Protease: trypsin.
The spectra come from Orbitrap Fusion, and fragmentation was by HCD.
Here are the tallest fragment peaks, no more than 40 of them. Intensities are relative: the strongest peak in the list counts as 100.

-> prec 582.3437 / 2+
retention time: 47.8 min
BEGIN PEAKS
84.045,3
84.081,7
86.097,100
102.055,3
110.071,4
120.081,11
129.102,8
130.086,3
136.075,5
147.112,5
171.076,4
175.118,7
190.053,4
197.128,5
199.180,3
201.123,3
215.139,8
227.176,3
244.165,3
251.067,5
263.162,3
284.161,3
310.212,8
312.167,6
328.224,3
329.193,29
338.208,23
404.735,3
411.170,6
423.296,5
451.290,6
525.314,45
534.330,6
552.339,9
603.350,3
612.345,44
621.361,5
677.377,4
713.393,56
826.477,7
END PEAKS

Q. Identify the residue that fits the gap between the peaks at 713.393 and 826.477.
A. Gap of 113.084 observed, consistent with residue mass 113.084 for leucine or isoleucine (L/I).

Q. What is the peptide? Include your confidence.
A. [-17.0265]-QLLLTSPVPGR
Est. probability: 99%

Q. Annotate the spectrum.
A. 84.045 a1; 86.097 imm(L/I); 175.118 y1; 197.128 a2; 199.180 internal-LL-CO; 215.139 internal-LT; 227.176 internal-LL; 263.162 y5(2+); 284.161 internal-SPV; 310.212 a3; 312.167 y3-NH3; 328.224 internal-LLT; 329.193 y3; 338.208 b3; 404.735 y8-H2O(2+); 423.296 a4; 451.290 b4; 525.314 y5; 534.330 b5-H2O; 552.339 b5; 612.345 y6; 621.361 b6-H2O; 713.393 y7; 826.477 y8

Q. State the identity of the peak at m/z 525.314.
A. m/z 525.314 is labelled y5, which refers to the last 5 residues (PVPGR), charge 1+.